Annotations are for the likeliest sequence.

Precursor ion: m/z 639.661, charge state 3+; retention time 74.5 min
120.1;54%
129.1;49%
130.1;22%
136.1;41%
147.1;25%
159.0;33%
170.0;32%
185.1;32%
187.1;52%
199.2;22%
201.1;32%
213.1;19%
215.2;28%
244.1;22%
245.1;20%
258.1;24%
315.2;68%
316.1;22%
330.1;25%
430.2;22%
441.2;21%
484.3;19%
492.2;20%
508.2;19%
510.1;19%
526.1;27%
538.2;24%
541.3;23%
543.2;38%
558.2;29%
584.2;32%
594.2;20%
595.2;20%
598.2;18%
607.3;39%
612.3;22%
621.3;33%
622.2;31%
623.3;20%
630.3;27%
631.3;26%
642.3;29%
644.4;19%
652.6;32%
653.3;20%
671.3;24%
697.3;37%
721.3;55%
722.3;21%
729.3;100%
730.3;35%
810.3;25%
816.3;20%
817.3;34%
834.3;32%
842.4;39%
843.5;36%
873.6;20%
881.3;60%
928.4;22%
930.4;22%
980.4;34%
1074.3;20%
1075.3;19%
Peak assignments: y1 at 147.1, y3 at 315.2, y4 at 430.2, y5 at 543.2, y6 at 642.3, y7 at 729.3, y8 at 842.4, b2 at 215.2, b5 at 558.2, b6 at 671.3, b8 at 928.4, b9++ at 538.2, b10++ at 595.2, y1-H2O at 129.1, y5-NH3 at 526.1, b5-NH3 at 541.3, b6-H2O at 653.3, a2 at 187.1, y7 isotope at 730.3
Best candidate: LTNNDIEQM(ox)ISVLDPAK, very strong
PTMs: oxidation on M9 | Theoretical neutral mass: 1915.9561 Da | Backbone bonds with an ion: 11 of 16 | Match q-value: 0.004 | Taxon: Exaiptasia diaphana | Residues whose order the peaks leave open: L1-T2, N3-D5, E7-Q8, P15-A16

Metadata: Sampled organism(s): Exaiptasia diaphana. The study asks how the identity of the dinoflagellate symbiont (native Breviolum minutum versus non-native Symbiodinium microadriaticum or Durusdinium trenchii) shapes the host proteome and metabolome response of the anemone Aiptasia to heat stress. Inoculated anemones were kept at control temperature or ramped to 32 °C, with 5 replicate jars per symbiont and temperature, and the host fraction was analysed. Sample conditions: material: host tissue fraction (symbionts removed). Enzyme used for proteolysis: trypsin. MS2 spectra: HCD, acquired on Orbitrap Fusion Lumos. Low-resolution MS/MS; allow 0.5 m/z on fragment masses.